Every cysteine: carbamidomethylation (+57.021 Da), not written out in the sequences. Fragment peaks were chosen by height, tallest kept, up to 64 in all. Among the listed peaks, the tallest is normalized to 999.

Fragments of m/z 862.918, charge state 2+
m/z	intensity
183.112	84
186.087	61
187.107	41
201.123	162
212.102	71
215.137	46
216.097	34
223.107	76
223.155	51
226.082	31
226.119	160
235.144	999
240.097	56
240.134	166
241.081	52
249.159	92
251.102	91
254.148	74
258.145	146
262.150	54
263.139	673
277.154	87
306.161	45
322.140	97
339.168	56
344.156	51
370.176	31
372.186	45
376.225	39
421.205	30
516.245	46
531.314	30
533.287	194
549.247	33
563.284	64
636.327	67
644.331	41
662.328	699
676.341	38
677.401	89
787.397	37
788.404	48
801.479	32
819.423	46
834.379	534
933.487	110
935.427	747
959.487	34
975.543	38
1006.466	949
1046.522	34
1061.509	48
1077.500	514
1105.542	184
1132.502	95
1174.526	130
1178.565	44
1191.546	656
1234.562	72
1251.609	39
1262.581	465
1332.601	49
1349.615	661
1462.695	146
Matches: {"VYISANAATGDEQVMR": "confident, 99%"}
PTMs: none | Calculated monoisotopic mass: 1723.8199 Da | Explained intensity: 73% | Bond coverage: 11 of 15 | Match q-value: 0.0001 | From protein: TGF-beta-activated kinase 1 and MAP3K7-binding protein 2 (TAB2, Q9NYJ8) | Location: 387-402 | Protein's organism: Homo sapiens | Residues the ladder does not order: V1-Y2, G10-D11, Q13-V14, M15-R16
Annotation: 183.112 (int IS-H2O), 186.087 (int AN), 201.123 (int IS), 235.144 (a2), 249.159 (int YI-CO), 263.139 (b2), 277.154 (int YI), 306.161 (y2), 344.156 (int SANA), 376.225 (b3), 533.287 (y4), 662.328 (y5), 834.379 (y7), 935.427 (y8), 1006.466 (y9), 1077.500 (y10), 1191.546 (y11), 1262.581 (y12), 1349.615 (y13), 1462.695 (y14)

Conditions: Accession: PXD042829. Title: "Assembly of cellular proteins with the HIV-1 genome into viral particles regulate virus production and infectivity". Sampled organism(s): Homo sapiens. Recorded for this sample: strain: SupT1; material: Flag immunoprecipitate from cell lysate. Protease: trypsin. Instrument for these spectra: Q Exactive. Note that fragments of known charge are reported as if singly charged.